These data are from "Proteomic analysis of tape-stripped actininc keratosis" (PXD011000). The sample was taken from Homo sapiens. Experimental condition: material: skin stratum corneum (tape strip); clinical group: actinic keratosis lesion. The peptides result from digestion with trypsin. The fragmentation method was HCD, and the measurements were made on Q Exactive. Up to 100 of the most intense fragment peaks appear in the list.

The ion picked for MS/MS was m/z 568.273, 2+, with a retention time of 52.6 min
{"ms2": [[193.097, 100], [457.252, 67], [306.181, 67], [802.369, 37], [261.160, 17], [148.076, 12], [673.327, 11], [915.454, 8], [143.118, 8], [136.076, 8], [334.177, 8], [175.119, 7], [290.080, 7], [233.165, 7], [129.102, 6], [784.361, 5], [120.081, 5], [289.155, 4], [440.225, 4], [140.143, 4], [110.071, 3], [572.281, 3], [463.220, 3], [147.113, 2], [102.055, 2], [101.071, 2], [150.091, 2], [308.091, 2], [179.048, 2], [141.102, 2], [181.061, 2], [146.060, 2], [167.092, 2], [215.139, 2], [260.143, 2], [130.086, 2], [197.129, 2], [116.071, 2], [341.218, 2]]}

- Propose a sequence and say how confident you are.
  - [Carbamidomethyl]-YIETDPANR - 85%

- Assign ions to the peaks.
  175.119 (y1); 457.252 (y4); 572.281 (y5); 673.327 (y6); 802.369 (y7); 915.454 (y8); 334.177 (b2); 463.220 (b3); 440.225 (y4-NH3); 784.361 (y7-H2O); 193.097 (a1); 306.181 (a2); 102.055 (immonium E); 136.076 (immonium Y)

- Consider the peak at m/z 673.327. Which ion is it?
  The signal at m/z 673.327 is annotated y6: the last 6 residues (TDPANR), charge 1+.

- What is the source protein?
  Gelsolin (GSN, P06396), residues 730 to 738; the same sequence is also encoded elsewhere (other genes: 1).